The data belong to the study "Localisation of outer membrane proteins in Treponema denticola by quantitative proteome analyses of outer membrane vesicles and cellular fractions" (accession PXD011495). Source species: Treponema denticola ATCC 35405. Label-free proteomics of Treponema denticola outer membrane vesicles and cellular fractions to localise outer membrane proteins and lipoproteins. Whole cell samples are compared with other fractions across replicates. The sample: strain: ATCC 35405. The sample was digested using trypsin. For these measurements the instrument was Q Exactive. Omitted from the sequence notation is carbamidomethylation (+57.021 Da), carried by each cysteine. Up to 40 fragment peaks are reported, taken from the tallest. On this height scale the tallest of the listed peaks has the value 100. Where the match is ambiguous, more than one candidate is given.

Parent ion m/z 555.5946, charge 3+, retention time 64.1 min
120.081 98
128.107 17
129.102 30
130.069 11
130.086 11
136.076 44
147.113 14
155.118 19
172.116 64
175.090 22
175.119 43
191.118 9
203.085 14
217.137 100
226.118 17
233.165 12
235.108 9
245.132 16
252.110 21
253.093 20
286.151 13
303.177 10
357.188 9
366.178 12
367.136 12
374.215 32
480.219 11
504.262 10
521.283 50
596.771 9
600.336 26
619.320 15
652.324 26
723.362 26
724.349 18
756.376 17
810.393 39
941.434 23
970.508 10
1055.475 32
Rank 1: MIIN(deam)HNMSAMFAQR (confidence 95%)
Modified residues: deamidation on N4
Error: -0.8 ppm
Bond coverage: 11 of 13
Precursor neutral mass: 1663.762 Da
Peak annotations:
mz,ion
175.119,y(1)
303.177,y(2)
374.215,y(3)
521.283,y(4)
652.324,y(5)
723.362,y(6)
810.393,y(7)
941.434,y(8)
1055.475,y(9)
596.771,y(10)++
245.132,b(2)
724.349,b(6)
286.151,y(2)-NH3
357.188,y(3)-NH3
217.137,a(2)
175.090,int(AM-CO)
203.085,int(AM)
252.110,int(HN)
253.093,int(N(deam)H)
366.178,int(IN(deam)H)
367.136,int(N(deam)HN)
480.219,int(IN(deam)HN)
120.081,imm(F)